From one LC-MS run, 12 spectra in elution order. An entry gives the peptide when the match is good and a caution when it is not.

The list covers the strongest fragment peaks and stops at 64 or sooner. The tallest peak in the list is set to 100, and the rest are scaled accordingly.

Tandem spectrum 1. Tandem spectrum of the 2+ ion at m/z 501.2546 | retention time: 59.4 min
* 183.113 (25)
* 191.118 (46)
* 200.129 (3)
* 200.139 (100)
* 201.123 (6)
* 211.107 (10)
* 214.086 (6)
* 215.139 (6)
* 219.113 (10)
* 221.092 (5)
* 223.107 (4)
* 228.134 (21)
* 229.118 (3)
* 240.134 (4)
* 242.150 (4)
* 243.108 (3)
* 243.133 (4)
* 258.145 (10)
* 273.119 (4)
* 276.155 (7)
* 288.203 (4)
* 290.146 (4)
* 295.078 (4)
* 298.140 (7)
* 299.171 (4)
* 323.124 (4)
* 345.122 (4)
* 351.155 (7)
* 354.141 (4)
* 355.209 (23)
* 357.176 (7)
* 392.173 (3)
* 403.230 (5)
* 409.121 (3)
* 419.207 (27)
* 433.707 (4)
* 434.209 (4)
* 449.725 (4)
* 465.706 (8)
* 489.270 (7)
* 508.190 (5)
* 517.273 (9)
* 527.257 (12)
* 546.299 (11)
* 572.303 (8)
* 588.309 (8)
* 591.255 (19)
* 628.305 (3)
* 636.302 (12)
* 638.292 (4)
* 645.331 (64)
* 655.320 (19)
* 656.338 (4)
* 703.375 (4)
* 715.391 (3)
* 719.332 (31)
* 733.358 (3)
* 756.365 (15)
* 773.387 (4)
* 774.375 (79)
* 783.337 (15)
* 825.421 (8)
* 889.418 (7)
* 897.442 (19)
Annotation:
290.146,y2 +DR
403.230,y3 +L
517.273,y4 +N
588.309,y5 +A
645.331,y6 +G
774.375,y7 +E
228.134,b2 +NL
357.176,b3 +E
273.119,y2-NH3
628.305,y6-NH3
756.365,y7-H2O
211.107,b2-NH3
200.139,a2
201.123,int(LD-CO)
215.139,int(LE-CO)
229.118,int(LD)
243.108,int(GAN)
243.133,int(LE)
299.171,int(ANL)
Matches:
- NLEGANLDR | 99%
Calculated mass: 1000.4938 Da
Intensity explained: 45%

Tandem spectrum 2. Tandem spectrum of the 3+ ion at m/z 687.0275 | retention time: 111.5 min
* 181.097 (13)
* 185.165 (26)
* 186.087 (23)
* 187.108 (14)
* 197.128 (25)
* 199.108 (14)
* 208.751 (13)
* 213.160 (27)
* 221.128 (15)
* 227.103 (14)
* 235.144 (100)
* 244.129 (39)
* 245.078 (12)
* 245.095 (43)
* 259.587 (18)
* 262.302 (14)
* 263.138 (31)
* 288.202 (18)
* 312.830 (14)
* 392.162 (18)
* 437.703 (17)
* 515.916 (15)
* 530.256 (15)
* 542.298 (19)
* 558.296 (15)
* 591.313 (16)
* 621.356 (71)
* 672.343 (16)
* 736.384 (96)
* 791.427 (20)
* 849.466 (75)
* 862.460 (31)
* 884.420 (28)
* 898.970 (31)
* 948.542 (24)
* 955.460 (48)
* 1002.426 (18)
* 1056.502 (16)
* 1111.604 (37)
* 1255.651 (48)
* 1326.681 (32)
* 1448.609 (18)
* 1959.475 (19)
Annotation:
621.356,y6
736.384,y7 +N[Deamidated]
849.466,y8 +L
948.542,y9 +V
1111.604,y10 +Y
1255.651,y12 +GS
1326.681,y13 +A
898.970,y18²⁺
263.138,b2 +VY
235.144,a2
185.165,int(VL-CO)
186.087,int(NA)
213.160,int(VL)
244.129,int(SGV)
Matches:
- VYSGVLNAGSYVLN[Deamidated]STTGKK | 90%
Calculated mass: 2058.0633 Da
Intensity explained: 54%

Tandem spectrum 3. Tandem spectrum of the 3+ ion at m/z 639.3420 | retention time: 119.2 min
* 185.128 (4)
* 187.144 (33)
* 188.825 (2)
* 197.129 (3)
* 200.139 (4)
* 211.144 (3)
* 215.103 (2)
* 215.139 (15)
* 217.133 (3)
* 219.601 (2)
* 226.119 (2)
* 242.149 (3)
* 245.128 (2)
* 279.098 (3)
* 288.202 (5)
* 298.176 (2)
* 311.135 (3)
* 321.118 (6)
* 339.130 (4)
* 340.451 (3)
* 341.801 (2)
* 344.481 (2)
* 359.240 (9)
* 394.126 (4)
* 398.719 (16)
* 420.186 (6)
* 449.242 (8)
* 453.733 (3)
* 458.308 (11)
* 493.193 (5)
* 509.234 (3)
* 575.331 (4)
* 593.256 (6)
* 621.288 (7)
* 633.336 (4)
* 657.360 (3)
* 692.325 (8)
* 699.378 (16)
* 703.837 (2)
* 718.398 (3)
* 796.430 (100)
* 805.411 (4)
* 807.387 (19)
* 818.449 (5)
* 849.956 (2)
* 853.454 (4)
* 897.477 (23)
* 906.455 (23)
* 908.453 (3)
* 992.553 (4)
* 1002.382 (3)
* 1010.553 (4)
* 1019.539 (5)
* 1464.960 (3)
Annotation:
288.202,y2 +LR
359.240,y3 +A
458.308,y4 +V
699.378,y7 +D[Dehydrated]GS
796.430,y8 +P
398.719,y8²⁺
897.477,y9 +T
449.242,y9²⁺
1010.553,y10 +L
215.139,b2 +TI
807.387,b7
906.455,b8 +V
453.733,b8²⁺
1019.539,b9 +L
992.553,y10-H2O
197.129,b2-H2O
187.144,a2
633.336,parent-H2O³⁺
185.128,int(IA)
200.139,int(AK)
215.103,int(DV)
279.098,int(DY)
339.130,int(PD[Dehydrated]GS)
394.126,int(DYD)
493.193,int(DYDV)
509.234,int(PD[Dehydrated]GSVA)
Matches:
- TIAKDYDVLTPD[Dehydrated]GSVALR | 55%
- TIAKDYDVLTPDGS[Dehydrated]VALR | 30%

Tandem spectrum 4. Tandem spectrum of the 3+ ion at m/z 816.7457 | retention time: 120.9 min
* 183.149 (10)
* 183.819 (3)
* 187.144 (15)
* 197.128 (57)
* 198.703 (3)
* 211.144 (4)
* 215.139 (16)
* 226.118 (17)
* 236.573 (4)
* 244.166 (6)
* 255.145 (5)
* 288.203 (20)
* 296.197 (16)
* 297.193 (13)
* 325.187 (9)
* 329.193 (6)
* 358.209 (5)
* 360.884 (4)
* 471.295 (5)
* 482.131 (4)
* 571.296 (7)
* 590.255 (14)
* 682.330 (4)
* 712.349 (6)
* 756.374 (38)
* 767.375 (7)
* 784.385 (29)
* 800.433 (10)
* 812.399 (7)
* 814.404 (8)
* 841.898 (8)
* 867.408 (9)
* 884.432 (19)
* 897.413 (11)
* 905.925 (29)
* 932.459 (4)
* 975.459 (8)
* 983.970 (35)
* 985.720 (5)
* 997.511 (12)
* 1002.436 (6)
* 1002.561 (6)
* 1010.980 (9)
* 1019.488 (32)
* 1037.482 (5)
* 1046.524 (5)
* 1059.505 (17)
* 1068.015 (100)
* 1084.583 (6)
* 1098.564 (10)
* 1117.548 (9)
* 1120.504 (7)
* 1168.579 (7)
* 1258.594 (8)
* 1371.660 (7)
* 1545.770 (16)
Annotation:
329.193,y3 +GPR
571.296,y6 +GNA
756.374,y8 +GQ
884.432,y9 +Q
997.511,y10 +L
1098.564,y11 +T
1545.770,y15
841.898,y16²⁺ +D[Cation:Na]
905.925,y17²⁺ +Q
983.970,y19²⁺ +GV
1019.488,y20²⁺ +A
1068.015,y21²⁺ +P
712.349,y21³⁺
1117.548,y22²⁺ +V
215.139,b2 +IT
255.145,y2-NH3
682.330,y7-NH3
867.408,y9-NH3
897.413,y17-NH3²⁺
975.459,y19-NH3²⁺
1010.980,y20-NH3²⁺
1059.505,y21-NH3²⁺
197.128,b2-H2O
296.197,b3-H2O
187.144,a2
226.118,int(PAG)
325.187,int(VPAG)
590.255,int(PAGVQD[Cation:Na])
Matches:
- ITVPAGVQDGNYLTLQGQGNAGPR with a sodium ion in place of a proton (+21.982 Da) (unlocalised) | 90%

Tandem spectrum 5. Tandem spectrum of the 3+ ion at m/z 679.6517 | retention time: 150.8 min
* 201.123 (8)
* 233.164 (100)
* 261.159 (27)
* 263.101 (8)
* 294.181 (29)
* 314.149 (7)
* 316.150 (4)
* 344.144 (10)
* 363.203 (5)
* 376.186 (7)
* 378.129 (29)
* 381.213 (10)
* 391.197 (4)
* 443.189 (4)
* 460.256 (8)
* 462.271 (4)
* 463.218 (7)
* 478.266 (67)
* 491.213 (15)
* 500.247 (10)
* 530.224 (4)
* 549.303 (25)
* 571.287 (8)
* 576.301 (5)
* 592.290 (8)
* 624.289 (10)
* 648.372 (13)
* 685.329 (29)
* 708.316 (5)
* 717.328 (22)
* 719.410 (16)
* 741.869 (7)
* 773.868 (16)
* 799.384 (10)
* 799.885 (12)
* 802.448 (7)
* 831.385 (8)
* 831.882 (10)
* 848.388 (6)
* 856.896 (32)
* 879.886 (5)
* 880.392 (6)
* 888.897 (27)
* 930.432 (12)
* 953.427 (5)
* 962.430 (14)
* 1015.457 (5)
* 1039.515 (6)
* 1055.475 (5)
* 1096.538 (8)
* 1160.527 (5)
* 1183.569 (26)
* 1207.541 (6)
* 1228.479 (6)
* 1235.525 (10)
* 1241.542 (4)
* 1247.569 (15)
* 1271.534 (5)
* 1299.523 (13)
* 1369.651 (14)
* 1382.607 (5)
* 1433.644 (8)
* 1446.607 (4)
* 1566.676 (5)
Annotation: no ion series assigned
Matches: no reliable match

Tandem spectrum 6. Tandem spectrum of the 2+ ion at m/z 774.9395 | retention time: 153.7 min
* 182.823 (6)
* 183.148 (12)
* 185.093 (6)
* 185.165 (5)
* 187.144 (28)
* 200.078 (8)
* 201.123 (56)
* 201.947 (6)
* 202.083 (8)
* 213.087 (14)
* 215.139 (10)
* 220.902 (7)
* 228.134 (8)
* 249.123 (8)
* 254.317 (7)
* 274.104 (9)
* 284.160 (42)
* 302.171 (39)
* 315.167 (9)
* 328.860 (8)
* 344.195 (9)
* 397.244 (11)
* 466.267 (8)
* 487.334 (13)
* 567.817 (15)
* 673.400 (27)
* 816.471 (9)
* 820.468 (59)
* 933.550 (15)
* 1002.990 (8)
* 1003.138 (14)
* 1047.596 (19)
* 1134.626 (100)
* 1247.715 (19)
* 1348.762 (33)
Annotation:
487.334,y4
673.400,y6 +GE
820.468,y7 +F
933.550,y8 +L
1047.596,y9 +N
1134.626,y10 +S
567.817,y10²⁺
1247.715,y11 +I
1348.762,y12 +T
201.123,b2 +TV
302.171,b3 +T
284.160,b3-H2O
397.244,b4-H2O
187.144,int(TI-CO)
202.083,int(SN)
215.139,int(TI)
228.134,int(NL)
315.167,int(ISN)
Matches:
- TVTISNLFGEAIKR | 99%
Calculated mass: 1547.8671 Da
Intensity explained: 78%

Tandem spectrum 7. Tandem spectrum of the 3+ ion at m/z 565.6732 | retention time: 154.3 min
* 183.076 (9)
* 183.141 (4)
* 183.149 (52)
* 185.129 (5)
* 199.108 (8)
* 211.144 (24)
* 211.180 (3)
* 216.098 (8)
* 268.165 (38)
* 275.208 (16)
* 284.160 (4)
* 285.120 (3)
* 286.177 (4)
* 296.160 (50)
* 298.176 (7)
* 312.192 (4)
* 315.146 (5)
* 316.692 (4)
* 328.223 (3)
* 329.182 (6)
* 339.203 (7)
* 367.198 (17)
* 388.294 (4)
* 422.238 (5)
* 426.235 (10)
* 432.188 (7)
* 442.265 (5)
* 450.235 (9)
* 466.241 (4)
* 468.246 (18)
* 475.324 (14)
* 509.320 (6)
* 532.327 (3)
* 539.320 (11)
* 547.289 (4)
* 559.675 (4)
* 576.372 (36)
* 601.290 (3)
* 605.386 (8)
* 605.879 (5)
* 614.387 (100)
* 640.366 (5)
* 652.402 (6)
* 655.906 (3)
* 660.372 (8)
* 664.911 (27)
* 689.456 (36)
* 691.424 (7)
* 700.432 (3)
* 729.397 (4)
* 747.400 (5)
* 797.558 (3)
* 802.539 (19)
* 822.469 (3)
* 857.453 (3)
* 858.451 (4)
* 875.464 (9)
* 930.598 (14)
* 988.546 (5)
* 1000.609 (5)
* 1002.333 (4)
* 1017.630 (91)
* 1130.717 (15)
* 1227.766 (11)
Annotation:
275.208,y2 +KK
388.294,y3 +I
475.324,y4 +S
576.372,y5 +T
689.456,y6 +I
802.539,y7 +I
930.598,y8 +Q
1017.630,y9 +S
509.320,y9²⁺
1130.717,y10 +I
1227.766,y11 +P
614.387,y11²⁺
664.911,y12²⁺ +T
700.432,y13²⁺ +A
183.076,b2 +[Glu->pyro-Glu]-EA
296.160,b3 +I
367.198,b4 +A
468.246,b5 +T
1000.609,y9-NH3
605.386,y11-H2O²⁺
605.879,y11-NH3²⁺
655.906,y12-H2O²⁺
691.424,y13-H2O²⁺
450.235,b5-H2O
547.289,b6-H2O
660.372,b7-H2O
747.400,b8-H2O
875.464,b9-H2O
988.546,b10-H2O
268.165,a3
339.203,a4
559.675,parent-H2O³⁺
183.149,int(PI-CO)
185.129,int(AI)
199.108,int(TP)
211.144,int(PI)
216.098,int(SQ)
286.177,int(IAT)
298.176,int(PIS)
312.192,int(TPI)
328.223,int(IIT)
329.182,int(ISQ)
426.235,int(PISQ)
442.265,int(ISQI)
539.320,int(PISQI)
652.402,int(PISQII)
Matches:
- [Glu->pyro-Glu]-EAIATPISQIITSIKK | 70%

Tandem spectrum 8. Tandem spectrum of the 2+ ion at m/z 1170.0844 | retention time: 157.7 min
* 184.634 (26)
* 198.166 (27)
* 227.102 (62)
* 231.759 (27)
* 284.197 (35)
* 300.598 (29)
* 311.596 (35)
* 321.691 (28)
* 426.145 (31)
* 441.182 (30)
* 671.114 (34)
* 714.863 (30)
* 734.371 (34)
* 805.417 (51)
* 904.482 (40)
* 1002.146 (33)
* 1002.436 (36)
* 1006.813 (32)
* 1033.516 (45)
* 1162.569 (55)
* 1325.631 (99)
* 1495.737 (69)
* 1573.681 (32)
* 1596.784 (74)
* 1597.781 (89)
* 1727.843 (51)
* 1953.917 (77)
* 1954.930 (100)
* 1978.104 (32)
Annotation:
805.417,y8
904.482,y9 +V
1162.569,y11 +EE
1325.631,y12 +Y
1495.737,y14 +GL
1596.784,y15 +T
1953.917,y18 +PEM
284.197,b3 +VAL
227.102,int(PE)
1597.781,y15 13C
1954.930,y18 13C
Matches:
- VALTPEMTGLYEEVASNASTVR as its M+1 isotope | 99%
Calculated mass: 2337.1522 Da
Intensity explained: 56%

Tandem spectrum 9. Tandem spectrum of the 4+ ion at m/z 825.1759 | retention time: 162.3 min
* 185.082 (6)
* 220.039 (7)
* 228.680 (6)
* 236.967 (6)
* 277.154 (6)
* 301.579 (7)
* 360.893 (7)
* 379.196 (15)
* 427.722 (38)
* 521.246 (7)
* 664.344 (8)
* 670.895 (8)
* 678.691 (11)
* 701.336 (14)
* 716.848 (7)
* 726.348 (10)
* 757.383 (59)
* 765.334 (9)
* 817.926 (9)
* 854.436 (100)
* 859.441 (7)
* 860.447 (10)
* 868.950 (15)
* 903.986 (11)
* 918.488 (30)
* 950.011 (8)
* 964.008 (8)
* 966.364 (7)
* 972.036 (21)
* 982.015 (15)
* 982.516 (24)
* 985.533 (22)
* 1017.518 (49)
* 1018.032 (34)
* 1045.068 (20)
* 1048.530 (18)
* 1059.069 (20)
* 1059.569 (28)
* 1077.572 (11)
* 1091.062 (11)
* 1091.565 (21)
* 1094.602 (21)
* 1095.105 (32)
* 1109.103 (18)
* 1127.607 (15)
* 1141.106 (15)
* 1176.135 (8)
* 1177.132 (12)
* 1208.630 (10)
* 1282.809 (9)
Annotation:
757.383,y7
379.196,y7²⁺
854.436,y8 +P
427.722,y8²⁺
1017.518,y9 +Y
765.334,b6
521.246,b8²⁺ +YL
868.950,b14²⁺
918.488,b15²⁺ +V
982.516,b16²⁺ +Q
1018.032,b17²⁺ +A
1091.565,b18²⁺ +F
1141.106,b19²⁺ +V
1177.132,y21-NH3²⁺
701.336,b6-CH4SO
860.447,b14-NH3²⁺
277.154,int(YL)
Matches:
- RM[Oxidation]AQFDYLIN[Deamidated]RPLTVQAFVYPPEAGQQK | 75%

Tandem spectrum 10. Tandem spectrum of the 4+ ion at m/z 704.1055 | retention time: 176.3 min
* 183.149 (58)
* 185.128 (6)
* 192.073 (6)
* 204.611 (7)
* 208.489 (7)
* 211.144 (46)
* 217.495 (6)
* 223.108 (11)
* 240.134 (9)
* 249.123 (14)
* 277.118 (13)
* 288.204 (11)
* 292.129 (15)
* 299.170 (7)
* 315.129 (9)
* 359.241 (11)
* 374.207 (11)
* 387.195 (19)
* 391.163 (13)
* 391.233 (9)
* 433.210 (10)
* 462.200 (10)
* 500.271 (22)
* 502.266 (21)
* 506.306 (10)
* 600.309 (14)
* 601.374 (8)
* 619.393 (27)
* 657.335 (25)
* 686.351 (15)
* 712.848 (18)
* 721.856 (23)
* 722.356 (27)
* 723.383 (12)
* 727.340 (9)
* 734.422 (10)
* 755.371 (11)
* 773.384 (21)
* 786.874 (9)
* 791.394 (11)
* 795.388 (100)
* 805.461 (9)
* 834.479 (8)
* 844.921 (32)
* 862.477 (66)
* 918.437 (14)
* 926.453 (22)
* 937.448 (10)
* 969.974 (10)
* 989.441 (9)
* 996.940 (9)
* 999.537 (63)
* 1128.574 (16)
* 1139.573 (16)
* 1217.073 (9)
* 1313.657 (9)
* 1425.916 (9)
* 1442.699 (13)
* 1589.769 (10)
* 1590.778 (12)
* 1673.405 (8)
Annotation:
288.204,y2 +LR
359.241,y3 +A
506.306,y4 +F
619.393,y5 +L
734.422,y6 +D
805.461,y7 +A
862.477,y8 +G
999.537,y9 +H
500.271,y9²⁺
1128.574,y10 +E
600.309,y11²⁺ +A
1313.657,y12 +N
657.335,y12²⁺
1442.699,y13 +E
721.856,y13²⁺
1589.769,y14 +F
795.388,y14²⁺
844.921,y15²⁺ +V
926.453,y16²⁺ +Y
969.974,y17²⁺ +S
712.848,y13-H2O²⁺
786.874,y14-NH3²⁺
183.149,int(PI-CO)
185.128,int(AL)
211.144,int(PI)
249.123,int(FE-CO)
277.118,int(FE)
292.129,int(YQ)
315.129,int(ENA)
374.207,int(PIY)
391.163,int(FEN)
462.200,int(FENA)
502.266,int(PIYQ)
722.356,y13²⁺ 13C
1590.778,y14 13C
Matches:
- AVPIYQTTSYVFENAEHGADLFALR as its M+1 isotope | 98%
Calculated mass: 2811.3868 Da
Intensity explained: 74%

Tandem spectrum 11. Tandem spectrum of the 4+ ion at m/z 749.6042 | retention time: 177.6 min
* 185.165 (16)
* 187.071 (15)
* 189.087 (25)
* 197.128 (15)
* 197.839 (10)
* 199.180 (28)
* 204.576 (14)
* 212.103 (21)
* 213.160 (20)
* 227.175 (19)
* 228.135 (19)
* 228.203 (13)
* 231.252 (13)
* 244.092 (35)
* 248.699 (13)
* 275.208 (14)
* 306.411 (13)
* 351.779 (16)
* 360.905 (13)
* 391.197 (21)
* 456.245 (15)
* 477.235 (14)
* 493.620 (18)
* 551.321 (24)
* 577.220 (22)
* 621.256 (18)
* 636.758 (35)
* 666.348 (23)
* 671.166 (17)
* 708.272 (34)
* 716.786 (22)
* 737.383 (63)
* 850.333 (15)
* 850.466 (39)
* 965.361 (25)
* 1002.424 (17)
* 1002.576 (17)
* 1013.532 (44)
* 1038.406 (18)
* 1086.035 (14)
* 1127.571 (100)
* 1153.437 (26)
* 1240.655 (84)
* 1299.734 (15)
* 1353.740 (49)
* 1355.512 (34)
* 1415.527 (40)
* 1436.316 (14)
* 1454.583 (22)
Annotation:
275.208,y2 +KK
551.321,y4 +EF
666.348,y5 +D
737.383,y6 +A
850.466,y7 +L
1013.532,y8 +Y
1127.571,y9 +N
1240.655,y10 +I
1353.740,y11 +I
189.087,b2 +ST
1038.406,b11
1153.437,b12 +D
577.220,b12²⁺
1415.527,b14 +FD
708.272,b14²⁺
185.165,int(VI-CO)
187.071,int(AD)
199.180,int(II-CO)
213.160,int(VI)
227.175,int(II)
228.135,int(QV)
244.092,int(DQ)
391.197,int(INY)
456.245,int(DQVI)
Matches:
- STDGD[Dehydrated]THLGGDDFDQVIINYLADEFKK | 25%
- STDGDT[Dehydrated]HLGGDDFDQVIINYLADEFKK | 25%
- STD[Dehydrated]GDTHLGGDDFDQVIINYLADEFKK | 20%
- STDGDTHLGGD[Dehydrated]DFDQVIINYLADEFKK | 10%

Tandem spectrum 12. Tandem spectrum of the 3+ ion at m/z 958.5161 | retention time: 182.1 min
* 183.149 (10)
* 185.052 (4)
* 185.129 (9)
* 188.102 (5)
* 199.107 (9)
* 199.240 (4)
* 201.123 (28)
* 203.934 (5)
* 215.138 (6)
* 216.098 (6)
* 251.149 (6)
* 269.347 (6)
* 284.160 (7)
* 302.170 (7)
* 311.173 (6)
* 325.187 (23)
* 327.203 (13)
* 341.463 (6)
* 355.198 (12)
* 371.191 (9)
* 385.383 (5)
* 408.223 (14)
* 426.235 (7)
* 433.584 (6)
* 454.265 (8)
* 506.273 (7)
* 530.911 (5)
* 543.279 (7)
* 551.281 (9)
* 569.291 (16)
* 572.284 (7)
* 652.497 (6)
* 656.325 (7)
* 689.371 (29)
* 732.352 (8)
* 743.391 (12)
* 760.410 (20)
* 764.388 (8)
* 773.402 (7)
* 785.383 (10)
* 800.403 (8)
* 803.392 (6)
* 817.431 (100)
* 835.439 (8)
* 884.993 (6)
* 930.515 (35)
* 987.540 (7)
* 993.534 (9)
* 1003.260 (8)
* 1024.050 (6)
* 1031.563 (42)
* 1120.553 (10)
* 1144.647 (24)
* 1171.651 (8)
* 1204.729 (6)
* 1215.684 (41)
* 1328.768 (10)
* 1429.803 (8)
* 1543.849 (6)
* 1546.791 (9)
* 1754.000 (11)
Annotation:
689.371,y7
760.410,y8 +A
817.431,y9 +G
930.515,y10 +L
1031.563,y11 +T
1144.647,y12 +L
1215.684,y13 +A
1328.768,y14 +I
1429.803,y15 +T
1543.849,y16 +N
1754.000,y18 +PI
201.123,b2 +TV
302.170,b3 +T
743.391,b8
1120.553,b11 +VDY
800.403,y9-NH3
284.160,b3-H2O
371.191,b4-H2O
569.291,b6-H2O
185.129,int(IA)
188.102,int(NT-CO)
199.107,int(PT)
215.138,int(TI)
216.098,int(NT)
325.187,int(PIN)
355.198,int(PTGV)
426.235,int(PINT)
454.265,int(PTGVV)
Matches:
- TVTSPTGVVDYPINTIALTLGAGGT[Dehydrated]FVAR | 80%

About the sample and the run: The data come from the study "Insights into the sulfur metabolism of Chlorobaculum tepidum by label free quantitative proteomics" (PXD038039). Organism(s): Chlorobaculum tepidum TLS. Conditions of this sample: material: whole cell lysate; time: 40 hours post incubation. Proteolytic enzyme: trypsin. Spectra were acquired by HCD fragmentation.